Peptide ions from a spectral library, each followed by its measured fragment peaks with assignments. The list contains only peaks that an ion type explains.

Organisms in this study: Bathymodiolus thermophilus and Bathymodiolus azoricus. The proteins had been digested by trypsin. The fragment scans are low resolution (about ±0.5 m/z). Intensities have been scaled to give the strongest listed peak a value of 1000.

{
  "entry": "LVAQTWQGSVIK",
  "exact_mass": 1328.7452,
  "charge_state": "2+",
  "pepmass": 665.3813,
  "peakList": [[503.35,154,"y5"],[523.96,76,"y9^2"],[559.39,414,"y10^2"],[608.81,105,"y11^2"],[614.41,67,"y6-NH3"],[631.51,167,"y6"],[656.35,1000,"precursor-H2O^2"],[699.33,64,"b6"],[817.57,259,"y7"],[818.59,82,"y7 13C"],[918.58,234,"y8"],[919.56,83,"y8 13C"],[1117.58,354,"y10"],[1118.65,149,"y10 13C"]]
}
Confidence: 99%

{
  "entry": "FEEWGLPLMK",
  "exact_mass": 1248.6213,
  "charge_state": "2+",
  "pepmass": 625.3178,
  "peakList": [[249.13,239,"a2"],[277.04,311,"b2"],[406.17,244,"b3"],[487.46,143,"y8^2"],[488.42,1000,"y4"],[564.12,102,"a4"],[592.14,288,"b4"],[601.35,140,"y5"],[615.83,367,"precursor-H2O^2"],[658.38,598,"y6"],[744.24,136,"b6-H2O"],[762.16,593,"b6"],[763.31,84,"b6 13C"],[844.56,440,"y7"],[973.53,724,"y8"],[974.57,104,"y8 13C"],[1103.54,193,"b9"]]
}
Confidence: 99%